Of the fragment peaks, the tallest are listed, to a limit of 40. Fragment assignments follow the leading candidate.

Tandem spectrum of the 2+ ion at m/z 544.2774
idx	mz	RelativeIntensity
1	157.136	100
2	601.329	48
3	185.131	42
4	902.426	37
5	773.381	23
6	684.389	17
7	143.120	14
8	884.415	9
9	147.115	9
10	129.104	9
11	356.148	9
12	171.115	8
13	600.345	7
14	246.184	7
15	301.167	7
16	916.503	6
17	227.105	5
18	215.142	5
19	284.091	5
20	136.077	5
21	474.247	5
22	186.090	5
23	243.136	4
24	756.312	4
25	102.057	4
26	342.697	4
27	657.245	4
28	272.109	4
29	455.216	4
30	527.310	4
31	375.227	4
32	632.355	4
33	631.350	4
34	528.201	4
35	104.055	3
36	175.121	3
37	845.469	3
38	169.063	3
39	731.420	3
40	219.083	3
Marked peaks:
  175.121 y1 +R
  474.247 y5
  684.389 y7 +PI
  342.697 y7++
  219.083 b2 +MS
  272.109 b3-H2O
  104.055 immonium M
Rank 1: MSANPIANGGR
Chance of being right: 90%
Modified residues: none
Elemental formula: C43H74N16O15S
Calculated monoisotopic mass: 1086.5240 Da
Precursor mass error: +14.9 ppm
Intensity explained: 9%
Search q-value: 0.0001
Precursor neutral mass: 1086.540 Da
Order not shown by the fragments: M1-S2, A3-N4, P5-I6, A7-G10

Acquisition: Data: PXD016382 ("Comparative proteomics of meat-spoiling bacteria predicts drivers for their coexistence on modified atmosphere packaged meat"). Enzyme used for proteolysis: trypsin. MS instrument: Q Exactive HF-X | fragmentation: HCD.